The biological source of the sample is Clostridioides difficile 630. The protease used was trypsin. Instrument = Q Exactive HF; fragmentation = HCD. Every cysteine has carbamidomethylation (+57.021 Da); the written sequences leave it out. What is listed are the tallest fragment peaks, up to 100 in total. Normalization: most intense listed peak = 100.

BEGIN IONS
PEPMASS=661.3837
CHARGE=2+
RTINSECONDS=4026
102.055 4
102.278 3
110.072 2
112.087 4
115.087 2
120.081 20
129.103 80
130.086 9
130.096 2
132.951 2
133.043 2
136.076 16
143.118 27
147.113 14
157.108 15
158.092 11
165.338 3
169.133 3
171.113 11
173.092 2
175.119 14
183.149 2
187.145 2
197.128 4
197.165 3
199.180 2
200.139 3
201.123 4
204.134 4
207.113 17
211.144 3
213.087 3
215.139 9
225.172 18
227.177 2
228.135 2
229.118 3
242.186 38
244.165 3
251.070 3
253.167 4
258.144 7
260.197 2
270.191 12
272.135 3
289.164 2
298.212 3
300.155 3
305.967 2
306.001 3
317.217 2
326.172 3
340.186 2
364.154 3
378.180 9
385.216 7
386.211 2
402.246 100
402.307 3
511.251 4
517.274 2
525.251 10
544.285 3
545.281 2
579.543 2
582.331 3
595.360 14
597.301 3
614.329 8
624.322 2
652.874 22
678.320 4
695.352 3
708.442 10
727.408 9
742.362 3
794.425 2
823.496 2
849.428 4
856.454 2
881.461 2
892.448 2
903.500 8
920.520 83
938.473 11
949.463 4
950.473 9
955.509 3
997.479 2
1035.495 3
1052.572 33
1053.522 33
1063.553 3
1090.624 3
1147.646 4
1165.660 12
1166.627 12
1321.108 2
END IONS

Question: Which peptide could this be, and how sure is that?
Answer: RIPVELPDLGGR, 0.99

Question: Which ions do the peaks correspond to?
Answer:
175.12,y1
289.16,y3
402.25,y4
517.27,y5
614.33,y6
727.41,y7
856.45,y8
955.51,y9
1052.57,y10
1165.66,y11
270.19,b2
595.36,b5
708.44,b6
920.52,b8
1090.62,b10
1147.65,b11
157.11,y1-H2O
158.09,y1-NH3
272.14,y3-NH3
385.22,y4-NH3
597.30,y6-NH3
253.17,b2-NH3
903.50,b8-NH3
652.87,prec-NH3^2
143.12,internal LG-CO
169.13,internal PV-CO
171.11,internal LG
183.15,internal IP-CO
197.13,internal PV
201.12,internal VE-CO
211.14,internal IP
213.09,internal PD
228.14,internal LGG
229.12,internal VE
326.17,internal PVE
340.19,internal ELP
102.06,E immonium
112.09,R-NH3 immonium

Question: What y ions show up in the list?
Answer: y1, y3, y4, y5, y6, y7, y8, y9, y10 and y11.